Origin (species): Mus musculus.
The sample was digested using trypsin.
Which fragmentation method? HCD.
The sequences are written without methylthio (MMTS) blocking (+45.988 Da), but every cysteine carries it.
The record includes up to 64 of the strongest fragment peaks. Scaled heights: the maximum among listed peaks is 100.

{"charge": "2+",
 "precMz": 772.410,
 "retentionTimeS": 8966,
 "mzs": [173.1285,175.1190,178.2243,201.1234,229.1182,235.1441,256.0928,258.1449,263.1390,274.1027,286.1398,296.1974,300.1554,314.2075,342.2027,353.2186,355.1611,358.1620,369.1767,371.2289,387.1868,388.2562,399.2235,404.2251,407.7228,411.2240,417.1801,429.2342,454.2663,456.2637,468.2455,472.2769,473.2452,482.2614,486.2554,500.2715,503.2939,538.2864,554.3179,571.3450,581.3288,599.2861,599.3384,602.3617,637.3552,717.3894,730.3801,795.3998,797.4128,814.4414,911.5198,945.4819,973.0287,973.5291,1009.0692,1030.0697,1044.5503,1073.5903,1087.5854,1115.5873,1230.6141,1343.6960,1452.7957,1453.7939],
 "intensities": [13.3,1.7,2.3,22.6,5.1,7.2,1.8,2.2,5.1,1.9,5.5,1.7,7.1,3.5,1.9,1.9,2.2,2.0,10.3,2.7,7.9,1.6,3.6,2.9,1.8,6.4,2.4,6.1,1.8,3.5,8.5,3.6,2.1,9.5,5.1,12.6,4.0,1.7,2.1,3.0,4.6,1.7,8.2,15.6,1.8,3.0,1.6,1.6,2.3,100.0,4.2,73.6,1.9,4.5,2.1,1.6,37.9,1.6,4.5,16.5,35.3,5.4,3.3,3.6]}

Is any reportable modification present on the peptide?
Negative.

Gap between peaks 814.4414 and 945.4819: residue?
The match is methionine (M): gap 131.0405, residue mass 131.0405.

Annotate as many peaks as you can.
y1 175.1190, y3 404.2251, y4 503.2939, y5 602.3617, y6 717.3894, y7 814.4414, y7^2 407.7228, y8 945.4819, y8^2 473.2452, y9 1044.5503, y10 1115.5873, y11 1230.6141, y12 1343.6960, b2 201.1234, b3 314.2075, b4 429.2342, b5 500.2715, b6 599.3384, b7 730.3801, y7-17 797.4128, b3-18 296.1974, b4-18 411.2240, b5-18 482.2614, b6-18 581.3288, a2 173.1285, a5 472.2769, a6 571.3450, internal ID 229.1182, internal DAV 286.1398, internal IDA 300.1554, internal LID 342.2027, internal IDAV 399.2235, internal DAVM 417.1801

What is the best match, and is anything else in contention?
SLIDAVMPDVVQTR (99%)

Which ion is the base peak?
m/z 814.4414 is y7: the last 7 residues (PDVVQTR), charge 1+.

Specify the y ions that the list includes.
y1, y3, y4, y5, y6, y7, y8, y9, y10, y11 and y12.